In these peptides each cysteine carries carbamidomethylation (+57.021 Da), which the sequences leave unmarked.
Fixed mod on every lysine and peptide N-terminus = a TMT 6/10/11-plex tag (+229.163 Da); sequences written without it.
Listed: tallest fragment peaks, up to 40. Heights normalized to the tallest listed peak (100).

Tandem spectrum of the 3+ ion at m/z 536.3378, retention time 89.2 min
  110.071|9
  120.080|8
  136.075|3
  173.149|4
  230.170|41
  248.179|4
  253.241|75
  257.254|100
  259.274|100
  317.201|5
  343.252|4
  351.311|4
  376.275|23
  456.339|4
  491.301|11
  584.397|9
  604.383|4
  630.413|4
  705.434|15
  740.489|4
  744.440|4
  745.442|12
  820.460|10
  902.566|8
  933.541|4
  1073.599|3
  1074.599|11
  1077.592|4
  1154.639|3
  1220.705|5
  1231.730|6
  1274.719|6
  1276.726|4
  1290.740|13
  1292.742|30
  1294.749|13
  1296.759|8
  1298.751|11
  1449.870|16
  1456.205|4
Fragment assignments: {"tag ion": 230.170, "y1": 376.275, "y4": 705.434, "y2": 491.301, "y5": 820.460, "b4": 902.566, "b7": 1231.730, "b1": 317.201, "y6": 933.541, "y3": 604.383}
Putative IDs: {"SKLDTLDK": "90%"}
PTMs: only the fixed ones
Theoretical neutral mass: 1605.9910 Da
Explained intensity: 21%
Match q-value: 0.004
Protein: VWFA domain-containing protein (MGAL_10B041648, A0A8B6HQZ2)
Species: Mytilus galloprovincialis
Precursor neutral mass: 1605.992 Da
Order not fixed by the main ion series: none

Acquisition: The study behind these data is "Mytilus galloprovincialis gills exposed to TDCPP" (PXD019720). The sample analysed here came from Mytilus galloprovincialis. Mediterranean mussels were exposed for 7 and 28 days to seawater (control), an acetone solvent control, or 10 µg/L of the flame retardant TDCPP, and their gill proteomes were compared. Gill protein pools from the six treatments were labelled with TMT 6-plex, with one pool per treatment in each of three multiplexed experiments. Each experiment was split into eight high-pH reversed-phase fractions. Experimental condition: run type: fraction series; material: gills; mixed conditions: control, solvent control (acetone) and TDCPP 10 µg/L at 7 and 28 days; extract: high pH reversed-phase peptide fraction; fraction: fraction 5. The proteins underwent trypsin digestion. Acquisition instrument: LTQ Orbitrap Elite.